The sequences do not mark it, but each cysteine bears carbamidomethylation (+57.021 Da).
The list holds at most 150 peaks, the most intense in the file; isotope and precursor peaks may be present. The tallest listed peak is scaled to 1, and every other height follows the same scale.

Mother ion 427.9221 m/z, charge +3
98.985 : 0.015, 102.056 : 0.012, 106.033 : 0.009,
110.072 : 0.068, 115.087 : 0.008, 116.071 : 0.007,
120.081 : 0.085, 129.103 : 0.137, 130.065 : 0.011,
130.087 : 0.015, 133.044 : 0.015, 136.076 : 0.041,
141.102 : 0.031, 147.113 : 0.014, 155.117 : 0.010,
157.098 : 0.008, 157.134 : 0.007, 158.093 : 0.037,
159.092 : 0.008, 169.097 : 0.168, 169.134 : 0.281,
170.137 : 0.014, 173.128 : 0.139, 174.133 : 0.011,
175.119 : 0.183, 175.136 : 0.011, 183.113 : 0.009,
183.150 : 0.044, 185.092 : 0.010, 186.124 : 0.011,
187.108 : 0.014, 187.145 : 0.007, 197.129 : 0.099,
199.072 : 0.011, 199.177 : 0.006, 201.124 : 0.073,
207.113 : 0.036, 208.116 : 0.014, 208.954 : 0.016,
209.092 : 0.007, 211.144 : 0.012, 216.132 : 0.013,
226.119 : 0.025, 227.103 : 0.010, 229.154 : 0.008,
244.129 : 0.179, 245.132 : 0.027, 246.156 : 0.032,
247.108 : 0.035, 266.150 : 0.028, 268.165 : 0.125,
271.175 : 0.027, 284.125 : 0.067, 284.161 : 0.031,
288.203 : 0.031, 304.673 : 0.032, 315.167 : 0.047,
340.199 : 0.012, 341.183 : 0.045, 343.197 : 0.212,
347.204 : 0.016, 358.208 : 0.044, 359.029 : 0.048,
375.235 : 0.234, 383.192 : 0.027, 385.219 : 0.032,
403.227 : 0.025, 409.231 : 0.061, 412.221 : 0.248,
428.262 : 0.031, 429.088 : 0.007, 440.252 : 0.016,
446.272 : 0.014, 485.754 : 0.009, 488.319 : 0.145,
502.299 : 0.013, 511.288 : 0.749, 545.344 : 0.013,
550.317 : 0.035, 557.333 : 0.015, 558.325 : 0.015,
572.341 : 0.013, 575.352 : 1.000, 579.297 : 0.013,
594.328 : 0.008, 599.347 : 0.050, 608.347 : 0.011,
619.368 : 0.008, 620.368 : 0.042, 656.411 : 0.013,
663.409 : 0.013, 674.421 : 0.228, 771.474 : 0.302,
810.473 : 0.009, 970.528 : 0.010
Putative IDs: {"KDPAVPVSLSLR": 0.99}
Elemental formula: C57H100N16O17 | Theoretical neutral mass: 1280.7452 Da | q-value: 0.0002 | Order not fixed by the main ion series: K1-D2
Fragment matches: PA-CO internal (141.102), y1-NH3 (158.093), PA internal (169.097), VP-CO internal (169.134), VP-CO internal isotope (170.137), SL-CO internal (173.128), SL-CO internal isotope (174.133), y1 (175.119), SL-H2O internal (183.113), VS internal (187.108), VP internal (197.129), SL internal (201.124), a2 (216.132), b2-H2O (226.119), b2-NH3 (227.103), b2 (244.129), b2 isotope (245.132), PVS-H2O internal (266.150), PAV internal (268.165), y2-NH3 (271.175), DPA internal (284.125), PVS internal (284.161), y2 (288.203), b6++ (304.673), b3 (341.183), y3-NH3 (358.208), y3 (375.235), DPAV internal (383.192), b4 (412.221), y4 (488.319), b5 (511.288), y5-NH3 (558.325), y5 (575.352), b6 (608.347), y6-H2O (656.411), y6 (674.421), y7 (771.474)

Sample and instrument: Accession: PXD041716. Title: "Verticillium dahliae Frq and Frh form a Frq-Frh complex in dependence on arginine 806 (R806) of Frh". Derived from Verticillium dahliae JR2. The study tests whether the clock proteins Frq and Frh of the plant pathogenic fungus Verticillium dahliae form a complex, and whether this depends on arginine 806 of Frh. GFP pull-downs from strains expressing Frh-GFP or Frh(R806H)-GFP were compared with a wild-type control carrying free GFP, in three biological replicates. The sample: strain: JR2; material: mycelium; medium: simulated xylem medium; time: 2 days; extract: GFP pull-down eluate. Protein digestion was performed with trypsin. The measurements were made on Q Exactive HF. Multiply charged fragments may be listed at their singly charged m/z, since the data were charge-deconvoluted.